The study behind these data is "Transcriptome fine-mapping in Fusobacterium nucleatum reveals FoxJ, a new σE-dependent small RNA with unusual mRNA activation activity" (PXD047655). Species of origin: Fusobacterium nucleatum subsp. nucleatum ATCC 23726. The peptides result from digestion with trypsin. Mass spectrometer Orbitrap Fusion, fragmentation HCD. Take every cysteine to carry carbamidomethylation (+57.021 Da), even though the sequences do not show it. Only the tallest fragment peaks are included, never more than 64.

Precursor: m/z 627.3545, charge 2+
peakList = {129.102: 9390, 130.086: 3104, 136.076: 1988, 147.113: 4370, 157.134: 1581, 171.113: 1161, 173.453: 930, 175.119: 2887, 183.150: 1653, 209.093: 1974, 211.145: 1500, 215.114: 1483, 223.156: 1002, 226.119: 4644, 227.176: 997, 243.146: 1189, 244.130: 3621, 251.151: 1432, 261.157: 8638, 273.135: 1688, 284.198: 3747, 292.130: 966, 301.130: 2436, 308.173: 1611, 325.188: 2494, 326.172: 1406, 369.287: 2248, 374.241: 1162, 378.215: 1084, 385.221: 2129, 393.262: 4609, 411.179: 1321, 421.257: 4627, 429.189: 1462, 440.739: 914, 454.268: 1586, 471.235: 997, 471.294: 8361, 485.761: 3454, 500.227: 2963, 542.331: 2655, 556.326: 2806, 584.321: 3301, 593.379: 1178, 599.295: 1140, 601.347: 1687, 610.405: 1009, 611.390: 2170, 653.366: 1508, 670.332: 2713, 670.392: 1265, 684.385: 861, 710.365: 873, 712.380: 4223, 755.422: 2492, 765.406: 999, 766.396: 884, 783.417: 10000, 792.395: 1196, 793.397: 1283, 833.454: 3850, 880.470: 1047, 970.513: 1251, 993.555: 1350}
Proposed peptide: LGLHYQAPLNK, very high
PTMs: none
Error: +1.3 ppm
Protein's organism: Fusobacterium nucleatum
Precursor neutral mass: 1252.694 Da
Order taken from the database: L1-G2
Matched peaks:
ion	m/z
y1-H2O	129.102
y1-NH3	130.086
imm Y	136.076
y1	147.113
b2	171.113
int PL-CO	183.150
int PL	211.145
int LH-CO	223.156
y2-H2O	243.146
y2-NH3	244.130
int LH	251.151
y2	261.157
int HY-CO	273.135
b3	284.198
int YQ	292.130
int HY	301.130
int GLH	308.173
int PLN	325.188
y3	374.241
a4	393.262
b4	421.257
int HYQ	429.189
b8^2	440.739
y4-NH3	454.268
int GLHY	471.235
y4	471.294
y8^2	485.761
int HYQA	500.227
y5	542.331
a5	556.326
b5	584.321
y6-NH3	653.366
y6	670.392
a6	684.385
b6	712.380
a7	755.422
b7-H2O	765.406
b7-NH3	766.396
b7	783.417
y7	833.454
b8	880.470
y8	970.513
b9	993.555